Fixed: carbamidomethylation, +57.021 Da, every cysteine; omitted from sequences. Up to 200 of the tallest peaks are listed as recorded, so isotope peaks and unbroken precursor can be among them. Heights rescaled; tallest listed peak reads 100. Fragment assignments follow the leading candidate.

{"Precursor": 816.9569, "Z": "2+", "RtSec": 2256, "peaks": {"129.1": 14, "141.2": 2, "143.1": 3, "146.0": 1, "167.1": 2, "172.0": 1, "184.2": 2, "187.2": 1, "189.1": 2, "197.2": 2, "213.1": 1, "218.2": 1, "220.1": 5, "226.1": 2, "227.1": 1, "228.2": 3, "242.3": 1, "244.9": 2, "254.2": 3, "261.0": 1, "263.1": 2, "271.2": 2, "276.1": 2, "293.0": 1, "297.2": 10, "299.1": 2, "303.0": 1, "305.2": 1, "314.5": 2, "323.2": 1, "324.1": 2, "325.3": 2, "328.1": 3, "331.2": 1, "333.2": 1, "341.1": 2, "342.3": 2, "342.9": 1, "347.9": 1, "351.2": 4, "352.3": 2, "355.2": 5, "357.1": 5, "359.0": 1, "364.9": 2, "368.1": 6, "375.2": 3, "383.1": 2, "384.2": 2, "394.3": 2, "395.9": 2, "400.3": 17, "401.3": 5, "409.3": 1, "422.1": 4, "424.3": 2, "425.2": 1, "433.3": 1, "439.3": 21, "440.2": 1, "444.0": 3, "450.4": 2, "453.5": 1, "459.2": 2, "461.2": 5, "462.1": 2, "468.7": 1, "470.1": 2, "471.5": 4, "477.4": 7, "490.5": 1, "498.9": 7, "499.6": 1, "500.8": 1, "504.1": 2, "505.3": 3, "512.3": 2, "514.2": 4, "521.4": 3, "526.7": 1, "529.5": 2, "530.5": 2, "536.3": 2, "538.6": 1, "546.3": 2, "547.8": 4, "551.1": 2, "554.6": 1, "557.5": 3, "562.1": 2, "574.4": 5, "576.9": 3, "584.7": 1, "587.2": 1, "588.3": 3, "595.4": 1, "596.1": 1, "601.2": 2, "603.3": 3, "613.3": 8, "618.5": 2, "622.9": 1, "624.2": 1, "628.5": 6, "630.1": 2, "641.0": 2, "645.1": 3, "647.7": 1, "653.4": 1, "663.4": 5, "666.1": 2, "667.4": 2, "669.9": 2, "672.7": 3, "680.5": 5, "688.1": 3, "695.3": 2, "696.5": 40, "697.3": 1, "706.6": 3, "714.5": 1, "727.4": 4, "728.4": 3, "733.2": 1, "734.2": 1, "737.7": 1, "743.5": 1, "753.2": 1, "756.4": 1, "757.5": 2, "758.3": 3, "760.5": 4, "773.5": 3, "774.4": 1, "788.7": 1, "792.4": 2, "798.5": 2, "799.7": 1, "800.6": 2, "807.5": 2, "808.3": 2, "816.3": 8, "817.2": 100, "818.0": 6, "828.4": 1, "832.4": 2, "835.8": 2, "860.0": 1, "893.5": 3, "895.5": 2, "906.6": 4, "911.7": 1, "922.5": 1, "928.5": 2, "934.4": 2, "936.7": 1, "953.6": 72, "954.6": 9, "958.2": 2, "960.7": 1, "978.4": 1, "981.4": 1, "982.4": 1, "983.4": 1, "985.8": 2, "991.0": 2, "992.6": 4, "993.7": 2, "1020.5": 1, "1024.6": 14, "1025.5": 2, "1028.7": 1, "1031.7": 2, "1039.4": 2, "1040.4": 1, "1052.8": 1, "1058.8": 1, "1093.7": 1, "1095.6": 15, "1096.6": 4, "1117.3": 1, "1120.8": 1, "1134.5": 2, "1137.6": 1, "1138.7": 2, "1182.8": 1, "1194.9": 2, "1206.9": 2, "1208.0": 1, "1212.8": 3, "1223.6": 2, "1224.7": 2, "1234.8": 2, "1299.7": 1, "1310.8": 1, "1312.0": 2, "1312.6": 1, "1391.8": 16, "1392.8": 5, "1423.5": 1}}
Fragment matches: y4 400.3, y6 628.5, y7 727.4, y9 953.6, y9^2+ 477.4, y10 1024.6, y11 1095.6, y12 1223.6, y14 1391.8, y14^2+ 696.5, b2 242.3, b7 680.5, b9 906.6, b5-NH3 521.4, b7-NH3 663.4, y4 iso1 401.3, y9 iso1 954.6, y10 iso1 1025.5, y11 iso1 1096.6, y14 iso1 1392.8
Sequences that fit:
* LKPAQAAPEVEVPAGR (confident, 99%)
Theoretical neutral mass: 1631.8995 Da; Precursor mass error: -0.2 ppm; Matched intensity: 32%; Cleavages seen: 8 of 15; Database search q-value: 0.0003; Taxon: Methylorubrum extorquens

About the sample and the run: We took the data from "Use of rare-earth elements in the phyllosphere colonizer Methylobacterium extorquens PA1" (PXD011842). organism=Methylorubrum extorquens PA1. The sample: strain: PA1; material: bacterial cells. For digestion, trypsin was used. Measured on Orbitrap Fusion (HCD). Expect fragment mass errors of up to 0.5 m/z.